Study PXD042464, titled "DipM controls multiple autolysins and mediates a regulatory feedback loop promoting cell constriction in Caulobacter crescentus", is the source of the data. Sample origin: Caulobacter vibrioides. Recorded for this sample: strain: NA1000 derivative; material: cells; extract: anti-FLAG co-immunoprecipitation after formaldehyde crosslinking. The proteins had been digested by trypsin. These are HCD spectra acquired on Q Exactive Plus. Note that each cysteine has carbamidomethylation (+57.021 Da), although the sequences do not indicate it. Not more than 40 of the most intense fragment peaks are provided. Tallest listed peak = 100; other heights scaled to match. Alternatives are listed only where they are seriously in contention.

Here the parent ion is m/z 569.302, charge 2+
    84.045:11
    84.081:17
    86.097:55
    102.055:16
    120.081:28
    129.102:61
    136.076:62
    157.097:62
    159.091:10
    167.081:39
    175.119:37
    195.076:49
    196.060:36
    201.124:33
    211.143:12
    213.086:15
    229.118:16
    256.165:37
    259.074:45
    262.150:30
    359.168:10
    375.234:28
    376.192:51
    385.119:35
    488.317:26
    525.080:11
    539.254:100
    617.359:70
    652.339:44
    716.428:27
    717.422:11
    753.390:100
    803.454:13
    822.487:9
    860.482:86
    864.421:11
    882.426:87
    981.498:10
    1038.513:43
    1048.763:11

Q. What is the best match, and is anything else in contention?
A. VGVETLYSGGR (90%)

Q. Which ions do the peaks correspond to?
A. y5 = 539.254, y7 = 753.390, y8 = 882.426, Y immonium = 136.076, b2 = 157.097, a2 = 129.102, L/I immonium = 86.097, y4 = 376.192, y6 = 652.339, y10 = 1038.513, y1 = 175.119, b3 = 256.165, internal VE-CO = 201.124, internal VE = 229.118, E immonium = 102.055, E-H2O immonium = 84.045, y8-H2O = 864.421, y9 = 981.498, y4-NH3 = 359.168

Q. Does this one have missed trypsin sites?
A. No.